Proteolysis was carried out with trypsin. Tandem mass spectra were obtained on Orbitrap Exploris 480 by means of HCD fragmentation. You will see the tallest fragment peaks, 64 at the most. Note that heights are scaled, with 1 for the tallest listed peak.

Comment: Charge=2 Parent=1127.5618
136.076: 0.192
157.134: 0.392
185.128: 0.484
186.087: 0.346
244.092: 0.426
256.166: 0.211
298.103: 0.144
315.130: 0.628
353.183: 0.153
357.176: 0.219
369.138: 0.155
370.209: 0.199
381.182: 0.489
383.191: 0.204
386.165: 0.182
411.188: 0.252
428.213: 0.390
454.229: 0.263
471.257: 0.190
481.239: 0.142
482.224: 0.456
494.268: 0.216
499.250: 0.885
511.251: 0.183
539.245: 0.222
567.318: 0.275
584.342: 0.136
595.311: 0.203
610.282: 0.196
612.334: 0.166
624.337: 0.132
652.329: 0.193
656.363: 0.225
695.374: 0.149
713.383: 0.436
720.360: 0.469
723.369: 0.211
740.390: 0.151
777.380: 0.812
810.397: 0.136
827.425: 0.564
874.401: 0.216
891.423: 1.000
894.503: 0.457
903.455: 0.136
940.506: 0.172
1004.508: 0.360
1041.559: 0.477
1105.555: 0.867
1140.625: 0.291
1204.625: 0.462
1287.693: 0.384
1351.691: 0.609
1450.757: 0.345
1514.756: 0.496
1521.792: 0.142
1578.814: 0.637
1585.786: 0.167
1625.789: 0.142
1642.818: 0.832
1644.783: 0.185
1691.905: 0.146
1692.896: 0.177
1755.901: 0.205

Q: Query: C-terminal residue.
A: Residue: lysine (K).

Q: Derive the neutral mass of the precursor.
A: Computed: 2253.109 Da. Method: (m/z − 1.00728) × 2.

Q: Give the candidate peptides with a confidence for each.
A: ALANEIGAYFVTINGPEIM[+15.9949]SK
Assignment confidence: 0.90

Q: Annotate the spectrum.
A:
136.076 Imm-Y
157.134 a(2)
185.128 b(2)
186.087 internal AN
244.092 internal NE
256.166 b(3)
315.130 internal ANE
353.183 b(4)-NH3
357.176 internal NEI
370.209 b(4)
381.182 y(3)
428.213 internal LANE
471.257 a(5)
481.239 b(5)-H2O
482.224 b(5)-NH3
494.268 y(4)
499.250 b(5)
511.251 internal YFVT
584.342 a(6)
595.311 b(6)-NH3
612.334 b(6)
652.329 b(7)-NH3
656.363 y(6)-CH4SO
713.383 y(7)-CH4SO
720.360 y(6)
723.369 b(8)-NH3
740.390 b(8)
777.380 y(7)
827.425 y(8)-CH4SO
874.401 y(8)-NH3
891.423 y(8)
903.455 b(9)
940.506 y(9)-CH4SO
1004.508 y(9)
1041.559 y(10)-CH4SO
1105.555 y(10)
1140.625 y(11)-CH4SO
1204.625 y(11)
1287.693 y(12)-CH4SO
1351.691 y(12)
1450.757 y(13)-CH4SO
1514.756 y(13)
1521.792 y(14)-CH4SO
1578.814 y(15)-CH4SO
1585.786 y(14)
1625.789 y(15)-NH3
1642.818 y(15)
1691.905 y(16)-CH4SO
1692.896 y(16)-CH4SO 13C
1755.901 y(16)

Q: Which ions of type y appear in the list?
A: y3, y4, y6, y7, y8, y9, y10, y11, y12, y13, y14, y15 and y16.

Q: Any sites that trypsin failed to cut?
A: Count: 0.

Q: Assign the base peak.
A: The peak at m/z 891.423 belongs to y(8), i.e. the last 8 residues (NGPEIMSK), charge 1+.

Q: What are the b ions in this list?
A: b2, b3, b4, b5, b6, b8 and b9.